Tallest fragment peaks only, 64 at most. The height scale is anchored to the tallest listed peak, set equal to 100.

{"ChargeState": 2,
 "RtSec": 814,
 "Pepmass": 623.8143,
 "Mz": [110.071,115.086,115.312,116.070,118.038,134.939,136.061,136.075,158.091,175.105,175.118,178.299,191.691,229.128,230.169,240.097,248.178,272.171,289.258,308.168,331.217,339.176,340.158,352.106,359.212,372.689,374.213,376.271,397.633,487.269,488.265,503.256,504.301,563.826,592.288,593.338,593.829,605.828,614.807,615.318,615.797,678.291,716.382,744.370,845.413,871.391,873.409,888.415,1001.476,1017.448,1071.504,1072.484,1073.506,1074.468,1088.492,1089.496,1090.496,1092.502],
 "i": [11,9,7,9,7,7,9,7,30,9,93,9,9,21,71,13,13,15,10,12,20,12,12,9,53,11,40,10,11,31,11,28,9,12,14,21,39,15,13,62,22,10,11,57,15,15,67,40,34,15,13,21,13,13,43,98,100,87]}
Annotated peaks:
y1	175.118
y3	374.213
y4	503.256
y7	888.415
b1	359.212
b2	487.269
b4	744.370
b5	873.409
b6	1001.476
y1-NH3	158.091
y2-NH3	229.128
y7-NH3	871.391
a1	331.217
a5	845.413
precursor-H2O(2+)	614.807
cleaved tag	230.169
Call: (+229.16)-EQQEEQAR
Confidence: 0.99
PTMs: a TMT 6/10/11-plex tag on the N-terminus
Theoretical neutral mass: 1245.6152 Da
Precursor mass error: -1.0 ppm
Explained intensity: 42%
Cleavages seen: 6 of 7
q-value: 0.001
Species: Mus musculus
Observed mass: 1245.614 Da
Order not fixed by the main ion series: Q3-E4

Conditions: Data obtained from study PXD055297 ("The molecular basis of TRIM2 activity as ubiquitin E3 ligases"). The study covers Homo sapiens and Mus musculus. Recorded for this sample: method: TMT isobaric labelling, high pH reversed-phase fractionation, nanoLC-MS/MS DDA; fraction: fraction 7. The peptides result from digestion with trypsin. The fragments were produced by HCD.